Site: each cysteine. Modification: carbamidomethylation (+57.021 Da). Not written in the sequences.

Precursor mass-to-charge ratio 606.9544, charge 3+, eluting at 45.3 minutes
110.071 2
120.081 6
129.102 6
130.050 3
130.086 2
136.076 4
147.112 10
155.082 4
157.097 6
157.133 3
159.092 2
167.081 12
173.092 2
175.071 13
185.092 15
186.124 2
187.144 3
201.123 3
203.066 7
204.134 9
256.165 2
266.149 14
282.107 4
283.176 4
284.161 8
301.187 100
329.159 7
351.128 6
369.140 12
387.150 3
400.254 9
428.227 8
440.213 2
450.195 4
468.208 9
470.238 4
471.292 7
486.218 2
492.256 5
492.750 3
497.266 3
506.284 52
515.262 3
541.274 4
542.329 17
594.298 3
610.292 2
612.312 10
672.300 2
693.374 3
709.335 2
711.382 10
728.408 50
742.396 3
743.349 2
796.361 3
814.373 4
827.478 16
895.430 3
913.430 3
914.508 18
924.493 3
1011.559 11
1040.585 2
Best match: EMNDAAM[Oxidation]FYTNRVLK (confidence 55%); or none of these (confidence 45%)
Peaks accounted for:
110.071 2 ?
120.081 6 immonium F
129.102 6 y1-H2O+
130.050 3 ?
130.086 2 y1-NH3+
136.076 4 immonium Y
147.112 10 y1+
155.082 4 ?
157.097 6 ?
157.133 3 ?
159.092 2 ?
167.081 12 ?
173.092 2 ?
175.071 13 ?
185.092 15 ?
186.124 2 ?
187.144 3 ?
201.123 3 ?
203.066 7 ?
204.134 9 ?
256.165 2 ?
266.149 14 ?
282.107 4 ?
283.176 4 ?
284.161 8 ?
301.187 100 ?
329.159 7 ?
351.128 6 ?
369.140 12 ?
387.150 3 ?
400.254 9 ?
428.227 8 ?
440.213 2 ?
450.195 4 ?
468.208 9 ?
470.238 4 ?
471.292 7 ?
486.218 2 ?
492.256 5 ?
492.750 3 ?
497.266 3 ?
506.284 52 ?
515.262 3 ?
541.274 4 ?
542.329 17 ?
594.298 3 ?
610.292 2 ?
612.312 10 ?
672.300 2 ?
693.374 3 ?
709.335 2 ?
711.382 10 ?
728.408 50 ?
742.396 3 ?
743.349 2 ?
796.361 3 ?
814.373 4 ?
827.478 16 ?
895.430 3 ?
913.430 3 ?
914.508 18 ?
924.493 3 ?
1011.559 11 ?
1040.585 2 y8+
Another precursor seems to contribute: DSPSVWAAVPGK, charge 2, m/z 607.31; its peaks: b2+ 203.066, y2+ 204.134, y3+ 301.187, b4+ 387.150, y4+ 400.254, y5+ 471.292, b5+ 486.218, y6+ 542.329, b6+ 672.300, y7+ 728.408, b8+ 814.373, y8+ 827.478, y9+ 914.508, y10+ 1011.559

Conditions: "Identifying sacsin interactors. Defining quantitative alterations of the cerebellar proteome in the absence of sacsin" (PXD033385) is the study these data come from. The study's record names Homo sapiens and Mus musculus. Experimental condition: strain: C57BL/6; material: cerebellum; genotype: wild type; extract: whole tissue lysate (8 M urea); method: Orbitrap Exploris 480. The peptides result from digestion with trypsin. Fragmented using HCD.